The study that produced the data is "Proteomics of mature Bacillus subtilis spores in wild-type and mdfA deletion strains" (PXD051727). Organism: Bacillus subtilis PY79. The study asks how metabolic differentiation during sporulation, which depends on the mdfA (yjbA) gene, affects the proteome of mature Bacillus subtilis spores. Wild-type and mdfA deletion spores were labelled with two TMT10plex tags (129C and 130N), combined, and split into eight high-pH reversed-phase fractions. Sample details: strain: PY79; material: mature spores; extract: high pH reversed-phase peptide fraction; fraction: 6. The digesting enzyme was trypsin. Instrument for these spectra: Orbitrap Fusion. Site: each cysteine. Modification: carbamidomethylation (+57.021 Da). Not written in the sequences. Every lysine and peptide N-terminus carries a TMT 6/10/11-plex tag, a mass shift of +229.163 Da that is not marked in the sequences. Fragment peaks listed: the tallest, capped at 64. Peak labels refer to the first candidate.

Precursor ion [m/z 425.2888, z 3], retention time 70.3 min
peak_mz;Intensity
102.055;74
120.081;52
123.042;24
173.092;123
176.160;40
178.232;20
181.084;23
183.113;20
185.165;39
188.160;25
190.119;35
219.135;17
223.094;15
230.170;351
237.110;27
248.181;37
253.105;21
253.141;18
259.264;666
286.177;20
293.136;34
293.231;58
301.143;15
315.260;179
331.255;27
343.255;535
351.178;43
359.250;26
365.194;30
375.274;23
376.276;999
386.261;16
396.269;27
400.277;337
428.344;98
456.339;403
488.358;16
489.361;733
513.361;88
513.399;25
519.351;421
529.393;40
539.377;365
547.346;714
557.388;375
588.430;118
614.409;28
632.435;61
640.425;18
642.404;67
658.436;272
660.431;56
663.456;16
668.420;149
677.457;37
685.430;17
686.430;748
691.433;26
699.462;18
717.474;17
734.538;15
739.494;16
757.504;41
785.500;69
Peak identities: [(376.276, "y1+ +K"), (489.361, "y2+ +I"), (588.430, "y3+ +V"), (717.474, "y4+ +E"), (343.255, "b1+ +L"), (456.339, "b2+ +I"), (557.388, "b3+ +T"), (686.430, "b4+ +E"), (785.500, "b5+ +V"), (359.250, "y1-NH3+"), (699.462, "y4-H2O+"), (539.377, "b3-H2O+"), (668.420, "b4-H2O+"), (315.260, "a1+"), (428.344, "a2+"), (529.393, "a3+"), (658.436, "a4+"), (757.504, "a5+"), (102.055, "imm E"), (230.170, "cleaved tag")]
Possible peptides:
1) LITEVIK, 99%
Mods: only the fixed ones
Chemical formula: C54[13C]8H110N10[15N]2O15
Theoretical neutral mass: 1272.8423 Da
Precursor mass error: +1.8 ppm
Cleavages seen: 6 of 6
Taxon: Bacillus subtilis
Order not shown by the fragments: none